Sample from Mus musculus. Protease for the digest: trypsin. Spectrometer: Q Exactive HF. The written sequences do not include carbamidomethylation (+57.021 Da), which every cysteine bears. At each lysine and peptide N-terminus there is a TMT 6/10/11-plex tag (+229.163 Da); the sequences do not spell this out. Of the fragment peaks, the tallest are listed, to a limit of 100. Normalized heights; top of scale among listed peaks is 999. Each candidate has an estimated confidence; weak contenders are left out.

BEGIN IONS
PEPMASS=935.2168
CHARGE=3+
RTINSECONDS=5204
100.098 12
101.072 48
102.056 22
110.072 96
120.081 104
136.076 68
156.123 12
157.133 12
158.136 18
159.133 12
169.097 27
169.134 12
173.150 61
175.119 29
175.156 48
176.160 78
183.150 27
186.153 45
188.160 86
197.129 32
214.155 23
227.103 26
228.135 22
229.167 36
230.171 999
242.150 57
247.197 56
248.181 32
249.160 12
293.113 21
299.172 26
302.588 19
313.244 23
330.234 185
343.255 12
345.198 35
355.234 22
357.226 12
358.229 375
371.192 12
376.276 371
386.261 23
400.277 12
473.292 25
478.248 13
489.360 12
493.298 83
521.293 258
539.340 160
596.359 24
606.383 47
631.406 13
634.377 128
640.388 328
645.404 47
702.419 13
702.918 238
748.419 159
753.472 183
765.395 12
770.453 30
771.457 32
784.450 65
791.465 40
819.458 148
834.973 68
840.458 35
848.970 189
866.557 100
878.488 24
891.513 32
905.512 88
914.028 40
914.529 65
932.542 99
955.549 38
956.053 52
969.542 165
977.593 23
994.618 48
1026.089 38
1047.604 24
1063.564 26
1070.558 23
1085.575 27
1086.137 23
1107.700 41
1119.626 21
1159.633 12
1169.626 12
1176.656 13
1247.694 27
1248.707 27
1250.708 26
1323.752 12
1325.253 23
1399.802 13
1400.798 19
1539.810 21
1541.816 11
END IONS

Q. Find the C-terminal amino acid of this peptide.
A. Lysine, written K.

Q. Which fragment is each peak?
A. y1 +K 376.276, y2 +Y 539.340, y3 +T 640.388, y4 +I 753.472, y5 +L 866.557, y6 +Q 994.618, y7 +L 1107.700, y9 +YE 1399.802, b1 +Q 358.229, b2 +Y 521.293, b3 +I 634.377, b4 +N 748.419, b5 +A 819.458, b6 +I 932.542, b7^2+ +K 645.404, b8^2+ +D 702.918, b9^2+ +Y 784.450, b10^2+ +E 848.970, b11^2+ +L 905.512, b12^2+ +Q 969.542, b13^2+ +L 1026.089, y6-17 977.593, b6-18 914.529, b10-17^2+ 840.458, a1 330.234, a2 493.298, a3 606.383, a5 791.465, LQ-28 internal 214.155, IN internal 228.135, LQ internal 242.150, YE internal 293.113, INA internal 299.172, LQL internal 355.234, ELQ internal 371.192, KD internal 473.292, KDYE internal 765.395, Q immonium 101.072, E immonium 102.056, Y immonium 136.076, tag ion 230.171, y9 M+1 1400.798

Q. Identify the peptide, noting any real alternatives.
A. QYINAIKDYELQLITYK
P(correct): 99%